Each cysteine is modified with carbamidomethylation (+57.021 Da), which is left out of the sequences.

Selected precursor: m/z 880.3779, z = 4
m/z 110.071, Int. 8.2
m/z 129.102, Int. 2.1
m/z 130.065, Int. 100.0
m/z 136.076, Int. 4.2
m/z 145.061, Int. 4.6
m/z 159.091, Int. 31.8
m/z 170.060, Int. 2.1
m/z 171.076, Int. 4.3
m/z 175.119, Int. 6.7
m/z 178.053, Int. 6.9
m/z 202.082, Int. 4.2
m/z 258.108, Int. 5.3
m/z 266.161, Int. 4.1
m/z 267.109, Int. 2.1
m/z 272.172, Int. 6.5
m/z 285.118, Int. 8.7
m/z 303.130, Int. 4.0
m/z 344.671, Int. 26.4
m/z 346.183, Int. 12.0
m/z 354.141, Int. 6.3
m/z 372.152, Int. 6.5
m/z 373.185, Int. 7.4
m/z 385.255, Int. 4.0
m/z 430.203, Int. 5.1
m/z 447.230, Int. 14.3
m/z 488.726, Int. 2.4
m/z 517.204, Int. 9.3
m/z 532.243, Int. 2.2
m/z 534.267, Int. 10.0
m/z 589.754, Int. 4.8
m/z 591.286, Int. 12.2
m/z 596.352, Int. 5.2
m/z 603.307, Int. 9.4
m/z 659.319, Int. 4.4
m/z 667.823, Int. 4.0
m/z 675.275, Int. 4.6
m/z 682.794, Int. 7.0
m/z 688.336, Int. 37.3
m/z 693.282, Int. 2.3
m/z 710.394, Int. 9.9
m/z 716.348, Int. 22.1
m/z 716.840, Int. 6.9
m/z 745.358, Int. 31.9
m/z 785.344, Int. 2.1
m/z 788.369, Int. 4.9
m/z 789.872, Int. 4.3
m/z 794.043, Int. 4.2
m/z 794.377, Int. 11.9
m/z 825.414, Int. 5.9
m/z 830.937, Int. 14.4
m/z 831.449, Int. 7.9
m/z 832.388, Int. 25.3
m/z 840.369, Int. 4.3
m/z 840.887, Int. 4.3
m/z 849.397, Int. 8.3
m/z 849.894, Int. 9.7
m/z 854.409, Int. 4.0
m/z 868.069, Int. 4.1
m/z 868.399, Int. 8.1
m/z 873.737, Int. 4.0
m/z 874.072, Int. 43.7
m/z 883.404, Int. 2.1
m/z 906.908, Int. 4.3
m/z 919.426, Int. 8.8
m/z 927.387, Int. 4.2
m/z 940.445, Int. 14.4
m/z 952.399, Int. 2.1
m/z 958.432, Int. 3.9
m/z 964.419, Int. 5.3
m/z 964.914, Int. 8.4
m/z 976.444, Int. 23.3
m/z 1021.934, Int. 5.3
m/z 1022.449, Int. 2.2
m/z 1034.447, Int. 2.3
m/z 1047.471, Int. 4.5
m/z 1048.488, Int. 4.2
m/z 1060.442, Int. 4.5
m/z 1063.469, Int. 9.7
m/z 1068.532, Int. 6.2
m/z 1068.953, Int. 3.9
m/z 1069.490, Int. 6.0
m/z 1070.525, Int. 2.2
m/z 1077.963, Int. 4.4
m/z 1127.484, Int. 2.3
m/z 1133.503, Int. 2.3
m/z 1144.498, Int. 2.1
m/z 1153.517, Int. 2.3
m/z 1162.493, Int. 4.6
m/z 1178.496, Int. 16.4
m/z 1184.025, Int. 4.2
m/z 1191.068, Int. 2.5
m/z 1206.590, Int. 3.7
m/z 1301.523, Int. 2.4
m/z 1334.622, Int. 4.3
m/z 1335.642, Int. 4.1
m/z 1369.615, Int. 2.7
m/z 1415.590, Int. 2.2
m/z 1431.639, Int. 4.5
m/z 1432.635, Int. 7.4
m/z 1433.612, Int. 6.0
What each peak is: 175.119 (y1), 346.183 (y3), 447.230 (y4), 534.267 (y5), 591.286 (y6), 688.336 (y7), 344.671 (y7++), 745.358 (y8), 373.185 (y8++), 832.388 (y9), 919.426 (y10), 976.444 (y11), 488.726 (y11++), 1063.469 (y12), 532.243 (y12++), 1178.496 (y13), 589.754 (y13++), 682.794 (y14++), 202.082 (b3), 303.130 (b4), 1301.523 (b14), 1034.447 (b22++), 1077.963 (b23++), 430.203 (y4-NH3), 958.432 (y11-H2O), 1433.612 (y15-H2O), 1144.498 (y24-NH3++), 285.118 (b4-H2O), 372.152 (b5-H2O), 693.282 (b8-H2O), 1068.953 (b23-H2O++), 1162.493 (b24-NH3++), 145.061 (GS internal), 136.076 (immonium Y), 159.091 (immonium W)
Sequences that fit:
1) GGSTSYGTGSETESPRNPSSAGSWN(deam)SGSSGPGSTGNR: strong
PTMs: deamidation on N25 | Formula: C139H212N46O62 | Bond coverage: 17 of 36 | Protein: Fibrinogen alpha chain (FGA, P02671) | Residues: 272-308 | Observed mass: 3517.482 Da | Order not fixed by the main ion series: G1-S3, S5-S14, P15-G22, G35-N36

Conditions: Taxon: Homo sapiens. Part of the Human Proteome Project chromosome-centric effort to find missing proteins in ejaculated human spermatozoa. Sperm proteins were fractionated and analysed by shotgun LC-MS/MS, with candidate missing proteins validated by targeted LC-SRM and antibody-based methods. The sample: material: ejaculated spermatozoa. The proteins had been digested by trypsin. Tandem mass spectra were obtained by HCD.